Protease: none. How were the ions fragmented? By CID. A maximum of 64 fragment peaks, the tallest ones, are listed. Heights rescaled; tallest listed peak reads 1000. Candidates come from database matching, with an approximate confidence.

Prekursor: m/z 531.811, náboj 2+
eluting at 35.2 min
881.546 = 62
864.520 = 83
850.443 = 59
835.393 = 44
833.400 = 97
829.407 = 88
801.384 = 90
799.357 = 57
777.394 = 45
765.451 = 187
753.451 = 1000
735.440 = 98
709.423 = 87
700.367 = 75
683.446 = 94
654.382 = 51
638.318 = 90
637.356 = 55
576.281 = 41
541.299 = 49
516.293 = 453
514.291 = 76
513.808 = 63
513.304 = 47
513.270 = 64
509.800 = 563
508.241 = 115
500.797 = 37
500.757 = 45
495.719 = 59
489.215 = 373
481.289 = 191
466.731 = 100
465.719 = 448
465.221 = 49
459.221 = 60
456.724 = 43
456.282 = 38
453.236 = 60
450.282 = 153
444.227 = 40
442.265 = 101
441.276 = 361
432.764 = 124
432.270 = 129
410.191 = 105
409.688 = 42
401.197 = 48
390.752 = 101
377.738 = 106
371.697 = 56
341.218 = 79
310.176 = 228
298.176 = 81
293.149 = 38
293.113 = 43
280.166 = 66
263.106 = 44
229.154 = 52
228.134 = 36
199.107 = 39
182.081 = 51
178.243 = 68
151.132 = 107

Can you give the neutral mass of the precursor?
The m/z less the proton mass (1.00728), all multiplied by 2, is 1061.607 Da.

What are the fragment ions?
182.081 y1; 199.107 b2; 280.166 b3-H2O; 293.149 y2-NH3; 298.176 b3; 310.176 y2; 432.270 b8-H2O++; 432.764 y7++; 441.276 b8++; 456.282 int(VKDL); 481.289 y8++; 513.304 a5; 541.299 b5; 637.356 y5; 654.382 b6; 735.440 b7-H2O; 753.451 b7; 765.451 y6; 864.520 y7; 881.546 b8

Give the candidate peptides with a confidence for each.
TPVKDLVKY - 99%

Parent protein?
Mis18-binding protein 1 (MIS18BP1, Q6P0N0), residues 40 to 48.

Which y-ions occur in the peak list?
y1, y2, y5, y6, y7 and y8.

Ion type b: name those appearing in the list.
b2, b3, b5, b6, b7 and b8.